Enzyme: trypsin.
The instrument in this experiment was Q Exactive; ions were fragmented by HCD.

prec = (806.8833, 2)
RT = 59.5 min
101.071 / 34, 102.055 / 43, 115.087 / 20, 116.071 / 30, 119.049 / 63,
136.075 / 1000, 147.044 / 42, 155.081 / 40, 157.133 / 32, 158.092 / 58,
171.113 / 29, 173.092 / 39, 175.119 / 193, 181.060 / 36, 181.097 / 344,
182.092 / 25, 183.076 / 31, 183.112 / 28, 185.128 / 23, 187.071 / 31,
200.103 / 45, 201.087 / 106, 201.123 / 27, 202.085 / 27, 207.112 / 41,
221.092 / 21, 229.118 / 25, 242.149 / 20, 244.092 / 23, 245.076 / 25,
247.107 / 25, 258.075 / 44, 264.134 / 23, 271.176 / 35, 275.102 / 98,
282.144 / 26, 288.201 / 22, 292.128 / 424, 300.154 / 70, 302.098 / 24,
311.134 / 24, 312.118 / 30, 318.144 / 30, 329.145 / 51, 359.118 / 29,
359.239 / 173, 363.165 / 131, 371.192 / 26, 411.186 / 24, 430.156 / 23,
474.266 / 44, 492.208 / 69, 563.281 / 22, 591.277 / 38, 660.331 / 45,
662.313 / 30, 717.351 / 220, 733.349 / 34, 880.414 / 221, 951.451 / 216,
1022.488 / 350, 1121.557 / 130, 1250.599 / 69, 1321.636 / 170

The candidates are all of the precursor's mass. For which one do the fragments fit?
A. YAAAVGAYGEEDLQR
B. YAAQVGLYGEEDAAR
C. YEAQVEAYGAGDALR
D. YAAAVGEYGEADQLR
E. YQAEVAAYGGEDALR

Choice E (YQAEVAAYGGEDALR).

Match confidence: firm, 99%
Explained peaks: 101.071 [immonium Q], 102.055 [immonium E], 136.075 [immonium Y], 157.133 [internal AL-CO], 158.092 [y1-NH3], 171.113 [internal VA], 173.092 [internal AE-CO], 175.119 [y1], 183.076 [internal AE-H2O], 185.128 [internal AL], 187.071 [internal GE], 200.103 [internal QA], 201.087 [internal AE], 201.123 [internal EV-CO], 221.092 [internal YG], 229.118 [internal EV], 242.149 [internal VAA], 244.092 [internal GGE], 245.076 [internal ED], 264.134 [a2], 271.176 [y2-NH3], 275.102 [b2-NH3], 282.144 [internal AEV-H2O], 288.201 [y2], 292.128 [b2], 300.154 [internal AEV], 302.098 [internal GED], 311.134 [internal QAE-H2O], 329.145 [internal QAE], 359.118 [internal GGED], 359.239 [y3], 363.165 [b3], 371.192 [internal AEVA], 474.266 [y4], 492.208 [b4], 563.281 [a5], 591.277 [b5], 660.331 [y6], 662.313 [b6], 717.351 [y7], 733.349 [b7], 880.414 [y8], 951.451 [y9], 1022.488 [y10], 1121.557 [y11], 1250.599 [y12], 1321.636 [y13]